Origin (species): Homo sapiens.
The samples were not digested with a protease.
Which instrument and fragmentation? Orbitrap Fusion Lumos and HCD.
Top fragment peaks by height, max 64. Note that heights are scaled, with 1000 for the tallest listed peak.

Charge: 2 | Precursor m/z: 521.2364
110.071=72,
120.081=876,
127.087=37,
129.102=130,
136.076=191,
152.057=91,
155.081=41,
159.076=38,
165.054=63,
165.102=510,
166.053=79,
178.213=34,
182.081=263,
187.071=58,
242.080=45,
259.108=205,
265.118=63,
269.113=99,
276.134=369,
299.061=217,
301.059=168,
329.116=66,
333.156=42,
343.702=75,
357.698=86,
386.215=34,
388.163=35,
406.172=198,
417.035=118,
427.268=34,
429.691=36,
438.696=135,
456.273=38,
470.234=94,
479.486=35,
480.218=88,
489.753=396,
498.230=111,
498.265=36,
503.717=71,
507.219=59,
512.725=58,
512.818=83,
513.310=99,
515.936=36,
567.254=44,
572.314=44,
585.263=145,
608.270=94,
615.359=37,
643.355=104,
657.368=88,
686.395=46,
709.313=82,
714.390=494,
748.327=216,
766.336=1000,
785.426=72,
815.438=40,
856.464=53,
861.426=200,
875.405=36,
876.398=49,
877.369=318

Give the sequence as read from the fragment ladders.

A precursor at m/z 521.2364 with charge 2+ means a neutral mass of 1040.458 Da.

y ladder, starting at 19.018 for water plus a proton, read from the C-terminus:
y1 182.081: +163.063 = Y
y2 269.113: +87.032 = S
y3 406.172: +137.059 = H
y4 507.219: +101.047 = T
y5 608.270: +101.051 = T
y6 709.313: +101.043 = T
y7 766.336: +57.023 = G
From the last y ion up to MH+: 275.13 = tentatively F + Q, or K + M(+15.99), order unknown

b ladder from the N-terminus, baseline proton = 1.007:
b2 276.134: +275.127 = tentatively F + Q, or K + M(+15.99), order unknown
b3 333.156: +57.022 = G

These steps get as far as [gap 275.127]GTTTHSY, leaving the gaps open.

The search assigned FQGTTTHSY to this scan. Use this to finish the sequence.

275.127 = FQ (calculated 275.127)
Calculated mass 1040.456 Da; observed 1040.458 Da.

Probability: 0.99
Assigned peaks:
110.071 → immonium H
120.081 → immonium F
136.076 → immonium Y
159.076 → internal GT
182.081 → y1
259.108 → b2-NH3
269.113 → y2
276.134 → b2
333.156 → b3
388.163 → y3-H2O
406.172 → y3
438.696 → y8-H2O++
507.219 → y4
512.725 → precursor-NH3++
608.270 → y5
709.313 → y6
748.327 → y7-H2O
766.336 → y7
877.369 → y8-NH3